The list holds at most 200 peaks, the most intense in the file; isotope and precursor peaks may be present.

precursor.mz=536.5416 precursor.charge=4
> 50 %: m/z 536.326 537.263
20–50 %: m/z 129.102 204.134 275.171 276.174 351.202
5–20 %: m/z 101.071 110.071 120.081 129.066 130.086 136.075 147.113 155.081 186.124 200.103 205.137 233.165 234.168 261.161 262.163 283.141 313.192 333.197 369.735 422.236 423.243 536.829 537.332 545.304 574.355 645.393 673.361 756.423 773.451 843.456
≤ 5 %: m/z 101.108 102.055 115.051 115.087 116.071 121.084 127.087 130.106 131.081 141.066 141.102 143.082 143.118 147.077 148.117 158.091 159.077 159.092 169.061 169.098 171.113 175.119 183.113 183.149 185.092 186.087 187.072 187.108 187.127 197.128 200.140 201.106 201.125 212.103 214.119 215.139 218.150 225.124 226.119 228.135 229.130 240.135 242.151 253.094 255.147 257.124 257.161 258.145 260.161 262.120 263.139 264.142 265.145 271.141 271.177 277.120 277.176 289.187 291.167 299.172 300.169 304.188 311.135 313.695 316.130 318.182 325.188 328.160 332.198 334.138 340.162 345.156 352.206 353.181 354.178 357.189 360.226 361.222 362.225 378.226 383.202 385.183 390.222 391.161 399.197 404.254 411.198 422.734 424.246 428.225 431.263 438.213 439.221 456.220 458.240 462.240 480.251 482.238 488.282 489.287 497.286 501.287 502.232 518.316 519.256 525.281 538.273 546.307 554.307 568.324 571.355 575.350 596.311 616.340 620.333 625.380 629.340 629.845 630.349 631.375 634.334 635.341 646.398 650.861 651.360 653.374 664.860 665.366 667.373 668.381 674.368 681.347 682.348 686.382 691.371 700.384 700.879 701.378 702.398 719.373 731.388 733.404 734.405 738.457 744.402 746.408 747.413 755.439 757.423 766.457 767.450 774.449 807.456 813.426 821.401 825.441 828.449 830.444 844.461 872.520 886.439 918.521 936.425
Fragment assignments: {"147.113": "y1 +K", "218.150": "y2 +A", "289.187": "y3 +A", "360.226": "y4 +A", "431.263": "y5 +A", "488.282": "y6 +G", "545.304": "y7 +G", "616.340": "y8 +A", "673.361": "y9 +G", "744.402": "y10 +A", "634.334": "b6", "733.404": "b7 +V", "918.521": "b9 +GK", "629.340": "b14^2", "664.860": "b15^2 +A", "700.384": "b16^2 +A", "129.102": "y1-18", "130.086": "y1-17", "200.140": "y2-18", "201.125": "y2-17", "271.177": "y3-18", "141.102": "b3-18^2", "620.333": "b14-18^2", "691.371": "b16-18^2", "101.108": "a1", "120.081": "imm F", "121.084": "imm F 13C", "130.106": "y1-18 13C", "148.117": "y1 13C", "489.287": "y6 13C", "546.307": "y7 13C", "629.845": "b14^2 13C", "630.349": "b14^2 13C2", "635.341": "b6 13C", "665.366": "b15^2 13C", "674.368": "y9 13C", "734.405": "b7 13C"}
Likeliest peptide: KLGFGMVGKPGGAGAAAGAGGAAAAK
Match confidence: 99%
Molecular formula: C93H155N29O27S; Precursor mass error: +0.2 ppm; Matched intensity: 18%; Bonds covered: 15 of 25; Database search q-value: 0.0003; Protein match: Arf GTPase-activating protein (NCU08811, Q7S8S4); Position in protein: 342-367; Residues the ladder does not order: K1-M6, G8-K9, P10-G14

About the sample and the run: Derived from Neurospora crassa. Experimental condition: strain: FGSC 2489; genotype: wild type; medium: Vogel's salts, pre-grown on 2% sucrose; treatment: glucomannodextrins; dose: 2 mM; time: 2 minute. The digesting enzyme was trypsin. Acquired on Q Exactive.